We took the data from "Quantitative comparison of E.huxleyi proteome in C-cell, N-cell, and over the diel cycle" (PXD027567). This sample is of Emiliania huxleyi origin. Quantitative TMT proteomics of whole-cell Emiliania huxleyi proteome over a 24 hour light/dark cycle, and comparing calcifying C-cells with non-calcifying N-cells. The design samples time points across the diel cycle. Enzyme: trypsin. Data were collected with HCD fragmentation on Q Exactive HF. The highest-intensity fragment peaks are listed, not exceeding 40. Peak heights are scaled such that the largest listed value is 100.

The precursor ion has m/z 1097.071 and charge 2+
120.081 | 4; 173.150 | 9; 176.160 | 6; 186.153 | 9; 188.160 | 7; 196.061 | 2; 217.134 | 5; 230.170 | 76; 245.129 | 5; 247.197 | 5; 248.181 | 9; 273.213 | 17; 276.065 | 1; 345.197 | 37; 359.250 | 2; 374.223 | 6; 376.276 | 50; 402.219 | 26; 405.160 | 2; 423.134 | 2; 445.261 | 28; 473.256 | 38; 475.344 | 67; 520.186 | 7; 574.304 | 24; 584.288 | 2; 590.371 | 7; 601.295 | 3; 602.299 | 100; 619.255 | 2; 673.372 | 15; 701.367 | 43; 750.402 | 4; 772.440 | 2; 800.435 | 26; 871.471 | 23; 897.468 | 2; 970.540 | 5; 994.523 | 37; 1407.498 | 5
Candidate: [TMT6plex]-DGAEVVAVNDPFC[Carbamidomethyl]DVK[TMT6plex], 0.99
Share of listed intensity explained: 90%
Bonds covered: 14 of 15
Source protein: Glyceraldehyde 3-phosphate dehydrogenase (EMIHUDRAFT_437834, R1DPS6)
Order taken from the database: N9-D10
Annotated peaks:
120.081 | 4 <Imm-F>; 173.150 | 9 <unknown>; 176.160 | 6 <unknown>; 186.153 | 9 <unknown>; 188.160 | 7 <unknown>; 196.061 | 2 <unknown>; 217.134 | 5 <internal PF-CO>; 230.170 | 76 <intact tag>; 245.129 | 5 <internal PF>; 247.197 | 5 <unknown>; 248.181 | 9 <unknown>; 273.213 | 17 <unknown>; 276.065 | 1 <internal C[Carbamidomethyl]D>; 345.197 | 37 <b(1)>; 359.250 | 2 <y(1)-NH3>; 374.223 | 6 <a(2)>; 376.276 | 50 <y(1)>; 402.219 | 26 <b(2)>; 405.160 | 2 <internal PFC[Carbamidomethyl]>; 423.134 | 2 <internal FC[Carbamidomethyl]D>; 445.261 | 28 <a(3)>; 473.256 | 38 <b(3)>; 475.344 | 67 <y(2)>; 520.186 | 7 <internal DPFC[Carbamidomethyl]>; 574.304 | 24 <a(4)>; 584.288 | 2 <b(4)-H2O>; 590.371 | 7 <y(3)>; 601.295 | 3 <unknown>; 602.299 | 100 <b(4)>; 619.255 | 2 <internal PFC[Carbamidomethyl]DV>; 673.372 | 15 <a(5)>; 701.367 | 43 <b(5)>; 750.402 | 4 <y(4)>; 772.440 | 2 <a(6)>; 800.435 | 26 <b(6)>; 871.471 | 23 <b(7)>; 897.468 | 2 <y(5)>; 970.540 | 5 <b(8)>; 994.523 | 37 <y(6)>; 1407.498 | 5 <unknown>